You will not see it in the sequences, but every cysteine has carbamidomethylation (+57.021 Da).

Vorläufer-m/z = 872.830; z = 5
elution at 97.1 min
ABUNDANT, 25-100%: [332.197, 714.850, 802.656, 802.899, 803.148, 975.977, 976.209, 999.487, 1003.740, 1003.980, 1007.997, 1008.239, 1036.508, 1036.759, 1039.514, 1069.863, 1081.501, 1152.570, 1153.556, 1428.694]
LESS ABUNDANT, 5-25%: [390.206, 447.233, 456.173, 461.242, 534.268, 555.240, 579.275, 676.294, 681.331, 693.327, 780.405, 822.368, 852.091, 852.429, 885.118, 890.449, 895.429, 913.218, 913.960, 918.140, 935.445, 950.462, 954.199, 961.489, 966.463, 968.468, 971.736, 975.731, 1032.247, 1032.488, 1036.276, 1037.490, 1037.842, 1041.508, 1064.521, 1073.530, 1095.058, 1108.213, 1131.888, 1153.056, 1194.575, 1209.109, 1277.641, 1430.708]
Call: AFIESYKEANPNDEVVHIDLYKENIPHIDADVFSGWGK, probability 0.99
Mods: none; Backbone bonds with an ion: 22 of 37; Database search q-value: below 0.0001; Protein's organism: Bacillus subtilis
Fragment ions:
y3 +WGK: 390.21
y4 +G: 447.23
y5 +S: 534.27
y6 +F: 681.33
y7 +V: 780.41
y8 +D: 895.43
y9 +A: 966.46
y10 +D: 1081.50
y11 +I: 1194.58
y13 +PH: 1428.69
y13^2: 714.85
y19^2: 1095.06
y20^2 +D: 1152.57
y21^2 +I: 1209.11
y22^2 +H: 1277.64
y22^3: 852.09
y23^3 +V: 885.12
y24^3 +V: 918.14
y26^3 +DE: 999.49
y28^3 +PN: 1069.86
b3 +AFI: 332.20
b4 +E: 461.24
b8: 968.47
b9 +A: 1039.51
b10 +N: 1153.56
b6-H2O: 693.33
b8-H2O: 950.46
internal PNDE: 456.17
internal PNDEV: 555.24
y22^3 iso1: 852.43

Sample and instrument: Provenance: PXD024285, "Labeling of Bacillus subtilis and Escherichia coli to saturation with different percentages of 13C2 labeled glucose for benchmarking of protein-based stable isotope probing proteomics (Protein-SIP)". Species listed for the study: Escherichia coli and Bacillus subtilis subsp. subtilis 6051-HGW. Proteins were subjected to digestion with trypsin. The instrument was Q Exactive Plus, and the fragmentation method was HCD.